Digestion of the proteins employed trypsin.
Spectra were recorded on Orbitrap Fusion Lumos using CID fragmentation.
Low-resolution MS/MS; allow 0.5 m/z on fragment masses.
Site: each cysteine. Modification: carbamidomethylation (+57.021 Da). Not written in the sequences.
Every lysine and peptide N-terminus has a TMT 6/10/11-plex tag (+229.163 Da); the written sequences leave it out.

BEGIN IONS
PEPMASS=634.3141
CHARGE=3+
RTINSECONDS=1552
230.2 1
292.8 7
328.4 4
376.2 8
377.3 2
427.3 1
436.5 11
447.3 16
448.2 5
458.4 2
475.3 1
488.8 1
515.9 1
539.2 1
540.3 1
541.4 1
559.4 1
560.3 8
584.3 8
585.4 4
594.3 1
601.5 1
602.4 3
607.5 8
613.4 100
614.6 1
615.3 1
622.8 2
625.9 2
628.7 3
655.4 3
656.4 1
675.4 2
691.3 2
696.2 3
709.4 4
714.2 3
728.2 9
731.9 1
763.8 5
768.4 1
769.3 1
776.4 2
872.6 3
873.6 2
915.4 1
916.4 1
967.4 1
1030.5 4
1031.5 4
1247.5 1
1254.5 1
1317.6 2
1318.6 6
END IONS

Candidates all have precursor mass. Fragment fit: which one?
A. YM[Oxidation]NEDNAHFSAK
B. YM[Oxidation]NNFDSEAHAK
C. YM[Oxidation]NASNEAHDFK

Choice B, YM[Oxidation]NNFDSEAHAK.

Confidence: 99%
Peak annotations: 376.2 is y1, 447.3 is y2, 584.3 is y3, 292.8 is y3++, 655.4 is y4, 328.4 is y4++, 436.5 is y6++, 458.4 is b5++, 1030.5 is b6, 1317.6 is b9, 728.2 is b10++, 377.3 is y1 M+1, 448.2 is y2 M+1, 656.4 is y4 M+1